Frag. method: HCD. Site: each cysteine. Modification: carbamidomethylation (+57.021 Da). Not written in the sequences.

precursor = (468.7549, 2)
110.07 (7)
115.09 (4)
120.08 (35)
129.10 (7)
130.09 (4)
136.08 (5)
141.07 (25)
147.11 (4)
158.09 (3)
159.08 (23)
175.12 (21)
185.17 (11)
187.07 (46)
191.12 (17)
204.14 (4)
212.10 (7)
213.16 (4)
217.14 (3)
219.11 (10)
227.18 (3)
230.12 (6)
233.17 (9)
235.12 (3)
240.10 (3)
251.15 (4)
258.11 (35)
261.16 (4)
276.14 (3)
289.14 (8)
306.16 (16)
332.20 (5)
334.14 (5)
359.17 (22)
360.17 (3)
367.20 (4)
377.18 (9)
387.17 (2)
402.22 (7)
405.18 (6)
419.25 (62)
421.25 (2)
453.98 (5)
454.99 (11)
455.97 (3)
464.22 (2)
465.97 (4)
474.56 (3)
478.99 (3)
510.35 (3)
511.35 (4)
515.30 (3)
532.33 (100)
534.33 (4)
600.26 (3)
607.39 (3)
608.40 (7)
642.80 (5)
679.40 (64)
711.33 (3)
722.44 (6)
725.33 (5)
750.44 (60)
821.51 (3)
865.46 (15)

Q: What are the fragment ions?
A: y(1)+ at 175.12; y(2)+ at 306.16; y(3)+ at 419.25; y(4)+ at 532.33; y(5)+ at 679.40; y(6)+ at 750.44; y(7)+ at 865.46; b(2)+ at 187.07; b(3)+ at 258.11; b(4)+ at 405.18; y(1)-NH3+ at 158.09; y(2)-NH3+ at 289.14; y(3)-NH3+ at 402.22; y(4)-NH3+ at 515.30; b(3)-H2O+ at 240.10; b(4)-H2O+ at 387.17; a(2)+ at 159.08; a(3)+ at 230.12; a(4)+ at 377.18; internal AF-CO at 191.12; internal AF at 219.11; internal IL at 227.18; internal FI-CO at 233.17; internal FI at 261.16; internal AFI at 332.20; internal DAF at 334.14; Imm-F at 120.08

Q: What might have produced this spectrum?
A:
- ADAFILMR [0.99]

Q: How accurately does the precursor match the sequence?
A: We calculate m/z 468.7522, so the error is +5.7 ppm.